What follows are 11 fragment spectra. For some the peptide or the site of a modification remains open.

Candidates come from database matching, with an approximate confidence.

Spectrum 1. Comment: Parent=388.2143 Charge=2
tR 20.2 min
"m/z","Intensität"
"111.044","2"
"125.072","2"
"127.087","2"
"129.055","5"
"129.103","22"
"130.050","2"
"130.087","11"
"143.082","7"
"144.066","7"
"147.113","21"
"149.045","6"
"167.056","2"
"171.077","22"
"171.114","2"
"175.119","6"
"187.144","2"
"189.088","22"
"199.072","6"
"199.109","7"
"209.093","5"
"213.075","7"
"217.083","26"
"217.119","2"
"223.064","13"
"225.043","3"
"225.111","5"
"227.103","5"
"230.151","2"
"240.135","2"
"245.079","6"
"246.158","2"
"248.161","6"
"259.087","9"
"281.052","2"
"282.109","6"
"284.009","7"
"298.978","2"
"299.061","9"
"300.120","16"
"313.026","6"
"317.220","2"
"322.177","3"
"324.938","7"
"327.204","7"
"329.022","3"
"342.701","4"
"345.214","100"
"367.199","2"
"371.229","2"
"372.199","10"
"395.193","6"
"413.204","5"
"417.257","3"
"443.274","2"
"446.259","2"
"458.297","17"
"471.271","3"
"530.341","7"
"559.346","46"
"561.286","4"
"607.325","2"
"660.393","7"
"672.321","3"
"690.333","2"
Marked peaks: 129.103 y1-H2O, 130.087 y1-NH3, 147.113 y1, 171.114 internal PT-CO, 189.088 a2, 199.072 b2-H2O, 199.109 internal PT, 217.083 b2, 230.151 y2-H2O, 248.161 y2, 300.120 b3-H2O, 327.204 y3-H2O, 345.214 y3, 413.204 b4-H2O, 458.297 y4, 559.346 y5, 660.393 y6
Interpretation: N(deam)TTIPTK (prob. 0.99)
Formula: C33H58N8O13
Intensity explained: 59%
Precursor neutral mass: 774.414 Da

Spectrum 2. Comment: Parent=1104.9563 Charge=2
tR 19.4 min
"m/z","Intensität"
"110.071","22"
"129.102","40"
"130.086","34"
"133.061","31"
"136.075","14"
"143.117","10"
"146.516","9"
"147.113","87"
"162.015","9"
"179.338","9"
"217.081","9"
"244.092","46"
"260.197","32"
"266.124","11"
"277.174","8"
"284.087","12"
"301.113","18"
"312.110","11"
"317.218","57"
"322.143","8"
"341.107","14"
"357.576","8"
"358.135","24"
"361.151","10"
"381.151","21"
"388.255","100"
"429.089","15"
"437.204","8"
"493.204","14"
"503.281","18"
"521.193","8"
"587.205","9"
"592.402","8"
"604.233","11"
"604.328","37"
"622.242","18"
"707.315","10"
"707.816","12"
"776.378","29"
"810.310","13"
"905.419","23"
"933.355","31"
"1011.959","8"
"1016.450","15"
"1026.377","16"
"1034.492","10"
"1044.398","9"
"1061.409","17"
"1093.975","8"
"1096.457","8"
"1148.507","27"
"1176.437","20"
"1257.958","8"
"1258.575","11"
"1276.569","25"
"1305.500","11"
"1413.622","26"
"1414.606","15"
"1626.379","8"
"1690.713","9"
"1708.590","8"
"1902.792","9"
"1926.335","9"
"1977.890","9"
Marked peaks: 110.071 H immonium, 129.102 y1-H2O, 130.086 y1-NH3, 136.075 Y immonium, 147.113 y1, 217.081 internal DT, 244.092 internal QD, 260.197 y2, 266.124 internal HQ, 317.218 y3, 381.151 internal HQD, 388.255 y4, 503.281 y5, 604.328 y6, 707.315 y13^2+, 707.816 y13^2+ M+1, 776.378 y8, 905.419 y9, 933.355 b8, 1016.450 y10-NH3, 1061.409 b9, 1148.507 y11, 1176.437 b10, 1276.569 y12, 1413.622 y13
Interpretation: (carb)-DQGGYTMHQDQEGDTDAGLK (prob. 0.99)
Formula: C88H133N27O38S
Intensity explained: 63%
Protein: Microtubule-associated protein tau (MAPT, P10636)
Position in protein: 25-44
Precursor neutral mass: 2207.898 Da

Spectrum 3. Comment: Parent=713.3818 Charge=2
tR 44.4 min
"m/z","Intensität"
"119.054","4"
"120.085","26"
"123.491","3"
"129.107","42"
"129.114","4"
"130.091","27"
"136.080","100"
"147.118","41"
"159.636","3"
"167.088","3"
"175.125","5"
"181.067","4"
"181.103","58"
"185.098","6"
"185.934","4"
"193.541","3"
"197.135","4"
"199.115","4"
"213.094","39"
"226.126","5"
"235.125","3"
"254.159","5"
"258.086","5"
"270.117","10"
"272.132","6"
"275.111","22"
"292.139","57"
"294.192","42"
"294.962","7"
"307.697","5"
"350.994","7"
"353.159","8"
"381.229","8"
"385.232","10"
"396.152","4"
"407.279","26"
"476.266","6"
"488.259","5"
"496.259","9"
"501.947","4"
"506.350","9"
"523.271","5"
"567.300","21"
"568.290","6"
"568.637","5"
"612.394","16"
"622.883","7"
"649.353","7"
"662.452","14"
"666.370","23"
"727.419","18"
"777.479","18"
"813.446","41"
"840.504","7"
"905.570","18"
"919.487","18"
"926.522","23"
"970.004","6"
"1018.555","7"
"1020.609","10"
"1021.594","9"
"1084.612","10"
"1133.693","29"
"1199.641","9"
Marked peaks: no assignments
Interpretation: YQ(deam)LDKDGVVLFK (prob. 0.55); alternatively none of these (prob. 0.45)
Precursor neutral mass: 1424.749 Da

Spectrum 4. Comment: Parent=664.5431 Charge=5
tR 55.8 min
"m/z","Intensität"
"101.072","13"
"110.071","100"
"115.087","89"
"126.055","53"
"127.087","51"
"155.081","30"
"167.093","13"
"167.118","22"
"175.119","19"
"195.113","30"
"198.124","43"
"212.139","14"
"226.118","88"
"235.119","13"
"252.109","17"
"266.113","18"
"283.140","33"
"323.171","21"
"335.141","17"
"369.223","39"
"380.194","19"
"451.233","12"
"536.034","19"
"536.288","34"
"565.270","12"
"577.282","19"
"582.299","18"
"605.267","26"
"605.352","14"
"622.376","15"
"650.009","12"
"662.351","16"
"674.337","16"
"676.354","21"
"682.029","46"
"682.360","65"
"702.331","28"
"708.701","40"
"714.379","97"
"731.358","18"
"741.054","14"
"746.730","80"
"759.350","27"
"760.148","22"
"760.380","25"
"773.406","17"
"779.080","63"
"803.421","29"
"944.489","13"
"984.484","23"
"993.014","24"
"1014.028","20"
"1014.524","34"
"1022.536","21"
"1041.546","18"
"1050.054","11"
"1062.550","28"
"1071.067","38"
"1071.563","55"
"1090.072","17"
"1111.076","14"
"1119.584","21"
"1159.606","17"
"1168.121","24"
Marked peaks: 101.072 Q immonium, 110.071 H immonium, 127.087 internal GP-CO, 155.081 internal GP, 167.118 internal PP-CO, 175.119 y1, 195.113 internal PP, 198.124 a2, 226.118 b2, 235.119 internal HP, 252.109 internal GGH, 266.113 b3-NH3, 283.140 b3, 323.171 internal PPQ, 369.223 y3, 380.194 b4, 451.233 internal PPQQ, 565.270 internal PPQQGG, 605.352 y5-NH3, 622.376 y5, 662.351 y12^2+, 682.029 y19^3+, 682.360 y19^3+ M+1, 714.379 y20^3+, 746.730 y21^3+, 779.080 y22^3+, 803.421 y15^2+, 1014.028 y19-NH3^2+, 1014.524 y19-NH3^2+ M+1, 1022.536 y19^2+, 1062.550 y20-NH3^2+, 1071.067 y20^2+, 1071.563 y20^2+ M+1, 1111.076 y21-NH3^2+, 1119.584 y21^2+, 1159.606 y22-NH3^2+, 1168.121 y22^2+
Interpretation: PQGPPQQGGHPPPPQGRPQGPPQQGGHPRPPR (prob. 0.90)
Formula: C144H220N52O40
Intensity explained: 66%
Protein: Salivary acidic proline-rich phosphoprotein 1/2 (PRH1, P02810)
Position in protein: 91-122
Precursor neutral mass: 3317.679 Da

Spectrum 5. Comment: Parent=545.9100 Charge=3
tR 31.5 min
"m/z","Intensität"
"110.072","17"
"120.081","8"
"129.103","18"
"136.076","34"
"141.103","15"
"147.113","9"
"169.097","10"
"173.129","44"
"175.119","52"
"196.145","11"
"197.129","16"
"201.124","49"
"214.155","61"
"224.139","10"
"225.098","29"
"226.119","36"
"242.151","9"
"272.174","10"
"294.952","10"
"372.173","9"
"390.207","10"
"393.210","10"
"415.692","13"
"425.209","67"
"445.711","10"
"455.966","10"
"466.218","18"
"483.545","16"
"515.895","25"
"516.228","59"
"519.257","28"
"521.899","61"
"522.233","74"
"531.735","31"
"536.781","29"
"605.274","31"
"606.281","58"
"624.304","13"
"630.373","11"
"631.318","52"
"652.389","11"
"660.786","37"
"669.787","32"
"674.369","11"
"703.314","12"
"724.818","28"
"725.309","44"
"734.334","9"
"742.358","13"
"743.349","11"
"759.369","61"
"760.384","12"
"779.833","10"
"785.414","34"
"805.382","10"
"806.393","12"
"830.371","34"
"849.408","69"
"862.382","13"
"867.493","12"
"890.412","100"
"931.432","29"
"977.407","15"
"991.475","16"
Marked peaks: 110.072 H immonium, 120.081 F immonium, 141.103 a2, 169.097 b2, 175.119 y1, 372.173 y7^2+, 390.207 y4, 415.692 y8^2+, 466.218 y9^2+, 519.257 y5, 521.899 y14^3+, 522.233 y14^3+ M+1, 531.735 y10^2+, 605.274 y11^2+, 606.281 y6, 660.786 y12-H2O^2+, 669.787 y12^2+, 724.818 y13-H2O^2+, 725.309 y13-NH3^2+, 743.349 y7, 830.371 y8, 931.432 y9
Interpretation: APQEFMTSHSEAGSR with an M+1 precursor (prob. 0.85); alternatively none of these (prob. 0.15)
Formula: C67H103N21O25S
Intensity explained: 38%
Protein: ADP-dependent glucokinase (ADPGK, Q9BRR6)
Position in protein: 429-443
Precursor neutral mass: 1634.708 Da (M+1 peak)

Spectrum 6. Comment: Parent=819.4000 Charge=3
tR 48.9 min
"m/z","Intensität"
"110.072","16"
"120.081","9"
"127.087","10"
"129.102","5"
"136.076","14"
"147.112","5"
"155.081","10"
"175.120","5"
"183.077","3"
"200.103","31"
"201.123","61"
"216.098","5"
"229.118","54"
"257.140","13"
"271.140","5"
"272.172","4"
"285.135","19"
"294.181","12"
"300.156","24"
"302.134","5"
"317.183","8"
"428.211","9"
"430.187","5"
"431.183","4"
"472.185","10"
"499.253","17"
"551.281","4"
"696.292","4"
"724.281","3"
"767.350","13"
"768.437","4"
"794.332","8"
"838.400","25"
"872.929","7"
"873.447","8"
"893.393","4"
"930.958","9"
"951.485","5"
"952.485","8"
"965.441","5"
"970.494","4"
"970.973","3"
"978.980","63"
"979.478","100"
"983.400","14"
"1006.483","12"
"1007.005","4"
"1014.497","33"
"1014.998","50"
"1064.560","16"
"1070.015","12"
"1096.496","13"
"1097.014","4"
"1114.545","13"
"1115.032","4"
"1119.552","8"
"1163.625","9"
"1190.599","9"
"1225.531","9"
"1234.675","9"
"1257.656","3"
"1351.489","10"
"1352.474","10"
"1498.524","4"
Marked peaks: 110.072 H immonium, 120.081 F immonium, 129.102 y1-H2O, 147.112 y1, 200.103 internal AQ, 201.123 a2, 229.118 b2, 271.140 internal AQA, 294.181 y2, 300.156 b3, 428.211 b4, 499.253 b5, 551.281 y4, 767.350 y6, 838.400 y7, 873.447 y16^2+, 930.958 y17^2+, 951.485 y8, 970.973 y18-NH3^2+, 979.478 y18^2+, 1006.483 y19-NH3^2+, 1014.998 y19^2+, 1064.560 y9, 1070.015 y20-H2O^2+, 1114.545 y21^2+, 1163.625 y10, 1234.675 y11
Interpretation: DLAQAPDMQ(deam)GGHAVLIASEEQFK (prob. 0.70); alternatively DLAQAPDMQGGHAVLIASEEQFK with an M+1 precursor (prob. 0.30)
A deamidated peptide is hard to tell from a heavier isotope of the unmodified one.
Protein: Lethal(2) giant larvae protein homolog 1 (LLGL1, Q15334)
Position in protein: 812-834
Precursor neutral mass: 2455.178 Da

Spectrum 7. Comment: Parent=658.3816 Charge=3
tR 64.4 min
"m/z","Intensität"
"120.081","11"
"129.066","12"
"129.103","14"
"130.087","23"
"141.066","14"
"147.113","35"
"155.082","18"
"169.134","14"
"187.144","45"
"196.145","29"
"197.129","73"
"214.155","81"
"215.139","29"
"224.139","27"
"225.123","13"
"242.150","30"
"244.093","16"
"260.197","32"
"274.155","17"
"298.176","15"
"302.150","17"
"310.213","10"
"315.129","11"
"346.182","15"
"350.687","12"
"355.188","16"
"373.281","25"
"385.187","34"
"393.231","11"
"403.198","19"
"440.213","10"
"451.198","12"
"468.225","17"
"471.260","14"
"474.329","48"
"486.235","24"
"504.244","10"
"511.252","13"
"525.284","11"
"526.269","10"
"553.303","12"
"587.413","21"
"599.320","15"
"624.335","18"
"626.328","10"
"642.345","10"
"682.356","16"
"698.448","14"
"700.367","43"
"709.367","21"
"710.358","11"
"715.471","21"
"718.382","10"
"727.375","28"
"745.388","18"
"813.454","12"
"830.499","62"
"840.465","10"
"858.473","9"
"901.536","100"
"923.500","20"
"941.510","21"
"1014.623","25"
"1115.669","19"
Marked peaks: 120.081 F immonium, 129.103 y1-H2O, 130.087 y1-NH3, 147.113 y1, 155.082 internal PG, 187.144 y3^2+, 197.129 internal TL-H2O, 214.155 a2, 215.139 internal TL, 224.139 b2-H2O, 225.123 b2-NH3, 242.150 b2, 244.093 internal DQ, 260.197 y2, 302.150 internal PGF, 315.129 internal ADQ, 373.281 y3, 403.198 internal PGFT, 474.329 y4, 504.244 internal PGFTT, 525.284 b5-H2O, 526.269 b5-NH3, 587.413 y5, 626.328 b6-H2O, 698.448 y6-NH3, 715.471 y6, 727.375 b7-H2O, 745.388 b7, 830.499 y7, 840.465 b8-H2O, 858.473 b8, 901.536 y8, 941.510 b9-H2O, 1014.623 y9, 1115.669 y10
Interpretation: QLPGFTTLTIADQITLLK (prob. 0.99)
Formula: C91H153N21O27
Intensity explained: 67%
Protein: Retinoic acid receptor alpha (RARA, P10276)
Position in protein: 245-262
Precursor neutral mass: 1972.123 Da

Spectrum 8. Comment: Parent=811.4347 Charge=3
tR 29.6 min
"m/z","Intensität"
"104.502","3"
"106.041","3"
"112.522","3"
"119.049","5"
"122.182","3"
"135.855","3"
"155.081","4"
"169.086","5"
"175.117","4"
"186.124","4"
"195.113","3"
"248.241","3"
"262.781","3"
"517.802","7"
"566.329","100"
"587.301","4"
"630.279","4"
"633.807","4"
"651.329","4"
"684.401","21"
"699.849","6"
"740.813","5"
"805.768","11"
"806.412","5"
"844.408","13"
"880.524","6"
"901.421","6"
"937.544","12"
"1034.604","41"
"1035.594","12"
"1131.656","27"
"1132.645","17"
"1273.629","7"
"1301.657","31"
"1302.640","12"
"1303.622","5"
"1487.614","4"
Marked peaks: 155.081 internal PG, 175.117 y1, 186.124 internal GK, 195.113 internal PP, 517.802 y10^2+, 566.329 y11^2+, 587.301 b12^2+, 630.279 b6, 651.329 b13^2+, 684.401 y6, 699.849 b14^2+, 805.768 p-NH3^3+, 844.408 b8, 880.524 y8, 901.421 b9, 937.544 y9, 1034.604 y10, 1131.656 y11, 1301.657 b13
Interpretation: (ac)-SGDATRTLGKGSQPPGPVPEGLIR (prob. 0.90)
Formula: C104H174N32O35
Intensity explained: 75%
Protein: Glutathione S-transferase omega-2 (GSTO2, Q9H4Y5)
Position in protein: 2-25
Precursor neutral mass: 2431.282 Da

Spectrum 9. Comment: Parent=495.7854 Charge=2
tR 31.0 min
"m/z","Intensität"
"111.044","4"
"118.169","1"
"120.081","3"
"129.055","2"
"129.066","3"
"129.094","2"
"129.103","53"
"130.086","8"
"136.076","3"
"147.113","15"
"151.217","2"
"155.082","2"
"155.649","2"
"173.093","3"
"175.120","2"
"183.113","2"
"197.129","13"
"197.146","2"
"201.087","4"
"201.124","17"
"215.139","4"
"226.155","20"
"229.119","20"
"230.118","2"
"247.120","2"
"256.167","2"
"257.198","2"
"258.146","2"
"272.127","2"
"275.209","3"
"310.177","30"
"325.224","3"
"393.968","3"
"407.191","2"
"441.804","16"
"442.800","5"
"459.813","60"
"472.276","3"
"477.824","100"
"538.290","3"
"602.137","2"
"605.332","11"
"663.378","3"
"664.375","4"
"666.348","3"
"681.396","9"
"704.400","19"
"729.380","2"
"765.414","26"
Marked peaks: 129.103 y1-H2O, 130.086 y1-NH3, 136.076 Y immonium, 147.113 y1, 226.155 b2, 310.177 y2, 325.224 b3, 538.290 y4, 663.378 b6-H2O, 664.375 b6-NH3, 666.348 y5, 681.396 b6, 765.414 y6
Interpretation: PKVQVEYK (prob. 0.98)
Formula: C46H75N11O13
Intensity explained: 36%
Precursor neutral mass: 989.556 Da

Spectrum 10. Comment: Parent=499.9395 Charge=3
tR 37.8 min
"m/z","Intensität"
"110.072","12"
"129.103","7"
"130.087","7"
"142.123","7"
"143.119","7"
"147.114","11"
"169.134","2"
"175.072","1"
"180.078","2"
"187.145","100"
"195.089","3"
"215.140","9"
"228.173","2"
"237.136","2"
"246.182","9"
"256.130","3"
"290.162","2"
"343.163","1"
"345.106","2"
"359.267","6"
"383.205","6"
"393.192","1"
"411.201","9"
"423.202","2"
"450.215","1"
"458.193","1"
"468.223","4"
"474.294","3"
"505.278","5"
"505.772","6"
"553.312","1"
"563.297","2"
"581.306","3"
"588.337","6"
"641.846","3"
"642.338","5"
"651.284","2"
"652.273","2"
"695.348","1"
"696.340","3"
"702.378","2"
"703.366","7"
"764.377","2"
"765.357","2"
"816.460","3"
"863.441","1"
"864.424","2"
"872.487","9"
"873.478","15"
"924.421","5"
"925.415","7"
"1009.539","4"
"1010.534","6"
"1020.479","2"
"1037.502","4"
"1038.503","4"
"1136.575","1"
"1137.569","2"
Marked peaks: 110.072 H immonium, 129.103 y1-H2O, 130.087 y1-NH3, 147.114 y1, 175.072 internal SS, 187.145 a2, 195.089 internal HG, 215.140 b2, 228.173 y2-H2O, 237.136 internal VH, 246.182 y2, 343.163 internal LN(deam)N, 345.106 internal N(deam)ND, 359.267 y3, 411.201 internal SSVH, 423.202 internal HGLN(deam), 458.193 internal LN(deam)ND, 474.294 y4, 505.772 y9^2+, 588.337 y5, 642.338 y12^2+, 703.366 y6, 816.460 y7, 873.478 y8, 1010.534 y9
Interpretation: TISSVHGLN(deam)NDIVK (prob. 0.95)
Formula: C64H108N18O23
Intensity explained: 69%
Protein: Cytosolic carboxypeptidase 1 (AGTPBP1, Q9UPW5)
Position in protein: 519-532
Precursor neutral mass: 1496.797 Da

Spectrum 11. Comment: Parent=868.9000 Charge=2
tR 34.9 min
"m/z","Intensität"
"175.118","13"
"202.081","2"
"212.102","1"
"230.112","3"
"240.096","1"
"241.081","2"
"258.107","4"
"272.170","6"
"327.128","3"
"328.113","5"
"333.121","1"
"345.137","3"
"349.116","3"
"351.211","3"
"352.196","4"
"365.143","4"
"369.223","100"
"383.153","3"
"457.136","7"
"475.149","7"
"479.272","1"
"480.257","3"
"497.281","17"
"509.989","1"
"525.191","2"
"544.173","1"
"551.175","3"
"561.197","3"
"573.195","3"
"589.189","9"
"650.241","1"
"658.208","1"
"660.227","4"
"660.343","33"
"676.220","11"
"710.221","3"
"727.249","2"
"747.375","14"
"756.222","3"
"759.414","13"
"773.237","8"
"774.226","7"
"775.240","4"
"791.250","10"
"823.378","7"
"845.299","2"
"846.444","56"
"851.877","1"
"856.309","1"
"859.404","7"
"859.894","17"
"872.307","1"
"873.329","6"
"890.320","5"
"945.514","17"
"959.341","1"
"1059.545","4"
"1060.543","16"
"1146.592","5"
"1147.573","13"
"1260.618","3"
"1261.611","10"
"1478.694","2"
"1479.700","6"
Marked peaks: 175.118 y1, 202.081 internal NS, 230.112 a2, 240.096 b2-H2O, 241.081 b2-NH3, 258.107 b2, 272.170 y2, 327.128 b3-H2O, 328.113 b3-NH3, 333.121 internal SMN, 345.137 b3, 351.211 y3-H2O, 352.196 y3-NH3, 369.223 y3, 479.272 y4-H2O, 480.257 y4-NH3, 497.281 y4, 573.195 b5-NH3, 660.227 b6-NH3, 660.343 y5, 759.414 y6, 846.444 y7, 859.894 p-H2O^2+, 873.329 b8-H2O, 945.514 y8, 1060.543 y9, 1147.573 y10, 1261.611 y11, 1479.700 y13
Interpretation: QESMNSN(deam)VSVYQPPR (prob. 0.95)
Formula: C72H113N21O27S
Intensity explained: 72%
Protein: Intercellular adhesion molecule 2 (ICAM2, P13598)
Position in protein: 99-113
Precursor neutral mass: 1735.785 Da

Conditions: The analysed material came from Homo sapiens. Proteins were digested with trypsin. Fragmentation used: HCD.